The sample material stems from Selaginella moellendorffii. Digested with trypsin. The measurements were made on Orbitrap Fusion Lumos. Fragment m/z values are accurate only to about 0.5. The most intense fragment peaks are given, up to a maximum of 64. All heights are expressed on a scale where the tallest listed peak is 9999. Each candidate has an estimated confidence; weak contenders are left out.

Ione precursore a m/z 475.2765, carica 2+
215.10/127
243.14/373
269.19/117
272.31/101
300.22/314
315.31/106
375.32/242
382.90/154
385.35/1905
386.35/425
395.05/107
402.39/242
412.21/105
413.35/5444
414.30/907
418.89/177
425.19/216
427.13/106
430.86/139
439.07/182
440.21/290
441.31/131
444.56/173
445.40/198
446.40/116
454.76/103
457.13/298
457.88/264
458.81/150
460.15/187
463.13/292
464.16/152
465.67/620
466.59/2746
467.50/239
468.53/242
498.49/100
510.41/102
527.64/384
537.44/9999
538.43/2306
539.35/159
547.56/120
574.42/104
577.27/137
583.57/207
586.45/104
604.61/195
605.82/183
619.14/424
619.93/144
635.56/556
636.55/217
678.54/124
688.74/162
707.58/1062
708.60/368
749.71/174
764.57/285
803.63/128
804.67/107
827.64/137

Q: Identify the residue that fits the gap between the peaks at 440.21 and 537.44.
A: Gap: 97.23 | Match: proline (P) | Residue mass: 97.05

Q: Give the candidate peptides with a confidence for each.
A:
#1 LEGIPPAPR | fairly high

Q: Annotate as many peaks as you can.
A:
- y4+, 440.21
- y5+, 537.44
- y7+, 707.58
- b2+, 243.14
- b3+, 300.22
- b4+, 413.35
- a4+, 385.35
- prec-H2O++, 466.59
- b4+ 13C, 414.30
- y5+ 13C, 538.43
- y7+ 13C, 708.60

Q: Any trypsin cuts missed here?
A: It has none.

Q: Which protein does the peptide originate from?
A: Uncharacterized protein (SELMODRAFT_117446, D8SIJ6), residues 509 to 517 (shared; other genes: 3).

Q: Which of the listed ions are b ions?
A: b2, b3 and b4.

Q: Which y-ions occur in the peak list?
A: y4, y5 and y7.